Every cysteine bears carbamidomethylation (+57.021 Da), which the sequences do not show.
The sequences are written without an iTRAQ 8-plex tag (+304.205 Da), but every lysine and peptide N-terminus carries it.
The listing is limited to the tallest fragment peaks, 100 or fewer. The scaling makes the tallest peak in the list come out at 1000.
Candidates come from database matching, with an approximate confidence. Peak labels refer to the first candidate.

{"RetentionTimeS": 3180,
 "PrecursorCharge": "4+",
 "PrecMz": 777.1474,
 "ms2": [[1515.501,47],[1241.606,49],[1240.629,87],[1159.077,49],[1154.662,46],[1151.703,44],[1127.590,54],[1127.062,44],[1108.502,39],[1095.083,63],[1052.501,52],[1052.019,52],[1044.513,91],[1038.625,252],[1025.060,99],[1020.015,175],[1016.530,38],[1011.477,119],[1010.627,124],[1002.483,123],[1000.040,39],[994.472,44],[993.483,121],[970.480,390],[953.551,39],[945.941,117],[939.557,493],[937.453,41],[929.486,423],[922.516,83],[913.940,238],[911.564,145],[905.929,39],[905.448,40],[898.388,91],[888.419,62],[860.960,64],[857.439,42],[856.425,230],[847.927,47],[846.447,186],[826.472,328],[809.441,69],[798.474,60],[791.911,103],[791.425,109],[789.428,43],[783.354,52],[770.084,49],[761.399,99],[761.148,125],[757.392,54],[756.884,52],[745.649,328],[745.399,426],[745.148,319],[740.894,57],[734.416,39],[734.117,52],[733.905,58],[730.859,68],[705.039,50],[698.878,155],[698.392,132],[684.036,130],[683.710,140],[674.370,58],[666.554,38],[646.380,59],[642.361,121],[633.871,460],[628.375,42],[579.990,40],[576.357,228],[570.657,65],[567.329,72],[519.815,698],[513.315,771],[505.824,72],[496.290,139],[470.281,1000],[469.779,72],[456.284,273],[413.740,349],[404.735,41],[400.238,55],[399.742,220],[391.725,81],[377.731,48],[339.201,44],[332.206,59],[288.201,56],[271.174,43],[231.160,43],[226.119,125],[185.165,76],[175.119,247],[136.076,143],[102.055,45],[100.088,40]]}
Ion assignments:
immonium E: 102.055
immonium Y: 136.076
y1+: 175.119
int. PQ: 226.119
b1++: 231.160
y2-NH3+: 271.174
y2+: 288.201
b3++: 332.206
int. PQI: 339.201
b4-H2O++: 404.735
b4++: 413.740
b5++: 470.281
y4-NH3+: 496.290
y4+: 513.315
b6++: 519.815
b7++: 576.357
b12+++: 579.990
b8++: 633.871
y5+: 642.361
b3-NH3+: 646.380
b9++: 698.392
b15+++: 705.039
b10++: 733.905
b10++ isotope: 734.416
precursor-CH4SO++++: 761.148
precursor-CH4SO++++ isotope: 761.399
y6+: 789.428
b11++: 791.425
a4+: 798.474
b4-NH3+: 809.441
b4+: 826.472
y7+: 846.447
b12-NH3++: 860.960
a5+: 911.564
y8-CH4SO+: 929.486
b5+: 939.557
y8+: 993.483
y8+ isotope: 994.472
a6+: 1010.627
b6+: 1038.625
y9-CH4SO+: 1044.513
y9+: 1108.502
b7+: 1151.703
b17++: 1159.077
Call: RTTYLVLDEADRM(ox)LDM(ox)GFEPQIR
Probability correct: 0.99
Modified residues: oxidation on M13 and oxidation on M16; Calculated monoisotopic mass: 3104.5578 Da; Precursor mass error: +0.9 ppm; Cleavages seen: 19 of 22; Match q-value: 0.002; Source protein: Probable ATP-dependent RNA helicase DDX5 (Ddx5, A0A8I6G4Y3); Precursor neutral mass: 3104.560 Da; Stretches of unproven order: M13-L14, P20-Q21

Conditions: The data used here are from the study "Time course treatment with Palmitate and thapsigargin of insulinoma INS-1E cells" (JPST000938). The sample derives from Rattus rattus. Digestion was done with trypsin. Note that the data were acquired on LTQ Orbitrap Velos with HCD fragmentation.